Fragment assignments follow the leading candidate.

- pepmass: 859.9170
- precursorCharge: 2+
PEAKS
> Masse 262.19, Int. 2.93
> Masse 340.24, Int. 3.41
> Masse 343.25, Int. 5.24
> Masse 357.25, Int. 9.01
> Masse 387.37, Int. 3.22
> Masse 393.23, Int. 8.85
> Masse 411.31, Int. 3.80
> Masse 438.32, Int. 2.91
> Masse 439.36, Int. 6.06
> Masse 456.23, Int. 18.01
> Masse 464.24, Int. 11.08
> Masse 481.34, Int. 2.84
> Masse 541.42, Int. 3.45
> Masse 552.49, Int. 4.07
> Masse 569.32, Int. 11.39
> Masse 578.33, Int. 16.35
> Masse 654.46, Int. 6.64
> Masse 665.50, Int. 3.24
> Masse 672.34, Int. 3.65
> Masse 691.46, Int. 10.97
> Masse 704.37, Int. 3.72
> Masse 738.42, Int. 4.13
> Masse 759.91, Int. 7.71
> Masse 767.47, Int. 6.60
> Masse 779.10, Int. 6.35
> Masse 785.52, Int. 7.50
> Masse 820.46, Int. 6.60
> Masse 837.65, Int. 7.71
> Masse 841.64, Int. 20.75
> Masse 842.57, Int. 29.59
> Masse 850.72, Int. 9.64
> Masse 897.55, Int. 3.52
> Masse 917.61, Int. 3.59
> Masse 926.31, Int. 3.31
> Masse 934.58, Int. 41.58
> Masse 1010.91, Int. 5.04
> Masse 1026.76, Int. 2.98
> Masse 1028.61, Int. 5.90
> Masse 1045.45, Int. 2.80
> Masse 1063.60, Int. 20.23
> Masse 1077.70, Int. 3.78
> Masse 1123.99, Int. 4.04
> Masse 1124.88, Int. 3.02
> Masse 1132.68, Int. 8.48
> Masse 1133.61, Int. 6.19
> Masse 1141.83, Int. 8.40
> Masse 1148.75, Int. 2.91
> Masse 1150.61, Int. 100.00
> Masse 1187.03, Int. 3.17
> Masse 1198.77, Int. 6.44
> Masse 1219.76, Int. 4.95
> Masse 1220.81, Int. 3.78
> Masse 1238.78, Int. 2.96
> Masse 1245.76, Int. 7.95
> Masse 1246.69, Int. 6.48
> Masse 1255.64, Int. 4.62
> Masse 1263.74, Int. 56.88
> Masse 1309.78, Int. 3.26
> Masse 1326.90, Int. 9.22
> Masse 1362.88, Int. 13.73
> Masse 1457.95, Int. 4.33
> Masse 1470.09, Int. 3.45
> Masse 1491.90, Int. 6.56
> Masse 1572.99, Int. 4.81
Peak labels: 262.19 y2, 340.24 b3-NH3, 357.25 b3, 393.23 y3, 438.32 b4-H2O, 439.36 b4-NH3, 456.23 b4, 464.24 y4, 541.42 a5, 552.49 b5-NH3, 569.32 b5, 578.33 y5, 691.46 y6, 767.47 b7-H2O, 785.52 b7, 820.46 y7, 850.72 precursor-H2O^2, 934.58 y8, 1028.61 b9, 1063.60 y9, 1132.68 y10-H2O, 1141.83 b10, 1150.61 y10, 1238.78 b11-NH3, 1245.76 y11-H2O, 1255.64 b11, 1263.74 y11, 1309.78 b12-NH3, 1326.90 b12, 1362.88 y12, 1491.90 y13
ID: INEVLSENELNAMDK
How sure: 99%
Formula: C71H119N19O28S; Mass error: +0.1 ppm; Matched intensity: 70%; Cleavages seen: 12 of 14; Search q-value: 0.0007; Protein: 16S rRNA (cytosine(967)-C(5))-methyltransferase (NWMN_1127, A0A0H3KCD6); Stretches of unproven order: I1-N2, D14-K15

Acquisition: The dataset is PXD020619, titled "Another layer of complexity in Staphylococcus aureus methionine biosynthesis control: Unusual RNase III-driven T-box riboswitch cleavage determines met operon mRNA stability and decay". Taxonomy: Staphylococcus aureus subsp. aureus str. Newman. The sample: strain: Newman; material: cells; medium: chemically defined medium without methionine; treatment: methionine addition after methionine deprivation; dose: 10 mM methionine. Protein cleavage by trypsin. Low-resolution MS/MS; allow 0.5 m/z on fragment masses.